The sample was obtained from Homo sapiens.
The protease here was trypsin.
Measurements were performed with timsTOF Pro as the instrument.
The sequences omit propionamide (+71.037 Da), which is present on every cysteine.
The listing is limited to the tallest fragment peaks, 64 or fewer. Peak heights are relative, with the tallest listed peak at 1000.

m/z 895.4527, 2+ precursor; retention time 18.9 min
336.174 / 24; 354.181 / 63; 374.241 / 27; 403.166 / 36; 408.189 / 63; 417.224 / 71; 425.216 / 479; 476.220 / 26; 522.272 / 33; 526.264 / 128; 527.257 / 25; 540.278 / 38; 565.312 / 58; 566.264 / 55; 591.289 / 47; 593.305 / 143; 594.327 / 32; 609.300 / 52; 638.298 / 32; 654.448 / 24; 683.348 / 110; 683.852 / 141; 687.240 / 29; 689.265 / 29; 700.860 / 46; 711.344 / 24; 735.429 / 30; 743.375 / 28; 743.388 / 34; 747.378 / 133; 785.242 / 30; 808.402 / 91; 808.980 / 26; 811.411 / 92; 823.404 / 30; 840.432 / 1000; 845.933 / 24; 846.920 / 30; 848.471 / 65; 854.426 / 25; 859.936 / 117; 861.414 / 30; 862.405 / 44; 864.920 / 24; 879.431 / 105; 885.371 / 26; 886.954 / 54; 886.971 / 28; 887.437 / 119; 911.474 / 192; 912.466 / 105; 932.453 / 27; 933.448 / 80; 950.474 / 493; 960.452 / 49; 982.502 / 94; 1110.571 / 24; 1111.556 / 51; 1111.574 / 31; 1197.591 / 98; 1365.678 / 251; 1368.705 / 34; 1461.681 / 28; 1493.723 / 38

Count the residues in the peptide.
Its length is 18 residues.

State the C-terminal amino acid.
Arginine [R].

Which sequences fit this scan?
APQQPASQAAPPTQGQGR (99%)

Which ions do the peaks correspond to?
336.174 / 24 ?; 354.181 / 63 int(PQQ); 374.241 / 27 ?; 403.166 / 36 ?; 408.189 / 63 b(4)-NH3; 417.224 / 71 y(4); 425.216 / 479 b(4); 476.220 / 26 ?; 522.272 / 33 b(5); 526.264 / 128 int(PASQAA); 527.257 / 25 ?; 540.278 / 38 ?; 565.312 / 58 a(6); 566.264 / 55 ?; 591.289 / 47 ?; 593.305 / 143 b(6); 594.327 / 32 ?; 609.300 / 52 int(PQQPAS); 638.298 / 32 ?; 654.448 / 24 ?; 683.348 / 110 y(14)²⁺; 683.852 / 141 y(14)²⁺+i; 687.240 / 29 ?; 689.265 / 29 ?; 700.860 / 46 ?; 711.344 / 24 ?; 735.429 / 30 ?; 743.375 / 28 y(7); 743.388 / 34 ?; 747.378 / 133 y(15)²⁺; 785.242 / 30 ?; 808.402 / 91 b(8); 808.980 / 26 ?; 811.411 / 92 y(16)²⁺; 823.404 / 30 y(8)-NH3; 840.432 / 1000 y(8); 845.933 / 24 ?; 846.920 / 30 ?; 848.471 / 65 ?; 854.426 / 25 ?; 859.936 / 117 y(17)²⁺; 861.414 / 30 b(9)-H2O; 862.405 / 44 b(9)-NH3; 864.920 / 24 ?; 879.431 / 105 b(9); 885.371 / 26 ?; 886.954 / 54 precursor-NH3²⁺; 886.971 / 28 ?; 887.437 / 119 ?; 911.474 / 192 y(9); 912.466 / 105 ?; 932.453 / 27 b(10)-H2O; 933.448 / 80 b(10)-NH3; 950.474 / 493 b(10); 960.452 / 49 ?; 982.502 / 94 y(10); 1110.571 / 24 y(11); 1111.556 / 51 ?; 1111.574 / 31 y(11)+i; 1197.591 / 98 y(12); 1365.678 / 251 y(14); 1368.705 / 34 ?; 1461.681 / 28 ?; 1493.723 / 38 y(15)

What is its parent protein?
Synapsin-1 (SYN1, P17600), residues 514 to 531.

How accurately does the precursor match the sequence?
Theory gives m/z 895.4506; the error is then +2.3 ppm.

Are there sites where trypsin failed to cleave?
No missed sites.

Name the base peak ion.
At m/z 840.432 the ion is y(8), which denotes the last 8 residues (PPTQGQGR), charge 1+.